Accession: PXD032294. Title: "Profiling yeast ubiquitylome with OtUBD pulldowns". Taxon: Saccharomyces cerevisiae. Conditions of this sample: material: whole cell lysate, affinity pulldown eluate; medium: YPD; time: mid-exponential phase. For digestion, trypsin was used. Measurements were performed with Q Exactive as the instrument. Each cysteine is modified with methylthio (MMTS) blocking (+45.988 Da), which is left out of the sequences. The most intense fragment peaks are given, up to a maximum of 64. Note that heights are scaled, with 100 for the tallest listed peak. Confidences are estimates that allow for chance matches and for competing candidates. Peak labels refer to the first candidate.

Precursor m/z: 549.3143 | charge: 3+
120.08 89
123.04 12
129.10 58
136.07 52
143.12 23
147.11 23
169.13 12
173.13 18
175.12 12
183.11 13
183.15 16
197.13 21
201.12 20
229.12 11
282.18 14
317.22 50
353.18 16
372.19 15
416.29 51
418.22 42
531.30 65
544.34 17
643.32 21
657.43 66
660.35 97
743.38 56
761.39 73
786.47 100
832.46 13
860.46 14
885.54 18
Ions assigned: 120.08 -> F immonium, 129.10 -> y1-18, 147.11 -> y1, 173.13 -> TV-28 internal, 183.11 -> TV-18 internal, 201.12 -> TV internal, 229.12 -> VE internal, 317.22 -> y3, 372.19 -> b6-18^2, 416.29 -> y4, 418.22 -> b3, 531.30 -> b4, 544.34 -> y5, 643.32 -> b5-17, 657.43 -> y6, 660.35 -> b5, 743.38 -> b6-18, 761.39 -> b6, 786.47 -> y7, 860.46 -> b7, 885.54 -> y8
Sequences that fit:
* RNFLETVELQVGLK	99%
Modified residues: none
Chemical formula: C74H124N20O22
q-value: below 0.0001
Taxon: Saccharomyces cerevisiae